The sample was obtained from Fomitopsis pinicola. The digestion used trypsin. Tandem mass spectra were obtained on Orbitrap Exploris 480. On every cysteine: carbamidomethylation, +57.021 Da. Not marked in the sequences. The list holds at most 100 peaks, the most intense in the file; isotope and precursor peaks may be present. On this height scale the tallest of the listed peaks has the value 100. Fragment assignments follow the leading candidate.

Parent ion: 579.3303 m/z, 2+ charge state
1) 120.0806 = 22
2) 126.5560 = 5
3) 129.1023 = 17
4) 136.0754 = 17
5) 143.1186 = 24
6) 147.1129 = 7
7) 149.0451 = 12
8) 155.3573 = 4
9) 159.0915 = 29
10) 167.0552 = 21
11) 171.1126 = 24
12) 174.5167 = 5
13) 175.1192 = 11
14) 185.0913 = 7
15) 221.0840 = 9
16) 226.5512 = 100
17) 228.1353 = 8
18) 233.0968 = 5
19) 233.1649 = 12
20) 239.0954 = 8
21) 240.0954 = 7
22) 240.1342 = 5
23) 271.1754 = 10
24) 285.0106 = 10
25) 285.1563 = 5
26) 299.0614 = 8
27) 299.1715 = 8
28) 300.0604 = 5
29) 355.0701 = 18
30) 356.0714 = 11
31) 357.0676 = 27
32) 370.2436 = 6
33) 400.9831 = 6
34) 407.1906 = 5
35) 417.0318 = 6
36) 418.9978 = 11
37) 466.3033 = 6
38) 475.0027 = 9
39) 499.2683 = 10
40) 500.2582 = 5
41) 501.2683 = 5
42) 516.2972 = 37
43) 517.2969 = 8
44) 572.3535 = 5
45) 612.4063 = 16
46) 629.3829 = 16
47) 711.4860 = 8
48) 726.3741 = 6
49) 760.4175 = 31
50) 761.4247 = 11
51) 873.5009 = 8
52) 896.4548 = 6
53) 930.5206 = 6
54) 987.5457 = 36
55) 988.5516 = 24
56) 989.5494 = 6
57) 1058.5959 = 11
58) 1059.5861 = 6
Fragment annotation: a2 143.1186 | b2 171.1126 | y1 175.1192 | b3 228.1353 | y2-NH3 271.1754 | b4 285.1563 | int(AGGL) 299.1715 | y4-NH3 499.2683 | y4 516.2972 | y4 M+1 517.2969 | y5 629.3829 | y6 760.4175 | y6 M+1 761.4247 | y7 873.5009 | y8 930.5206 | y9 987.5457 | y9 M+1 988.5516 | y9 M+2 989.5494 | y10 1058.5959
ID: VAGGLMIPMIR [99%]
Mods: none; Elemental formula: C51H92N14O12S2; Monoisotopic mass: 1156.6461 Da; Precursor mass error: -0.0 ppm; Matched intensity: 38%; Bond coverage: 8 of 10; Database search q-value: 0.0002; Source protein: Cytochrome P450 (FOMPIDRAFT_1033094, S8DQQ5); Location: 515-525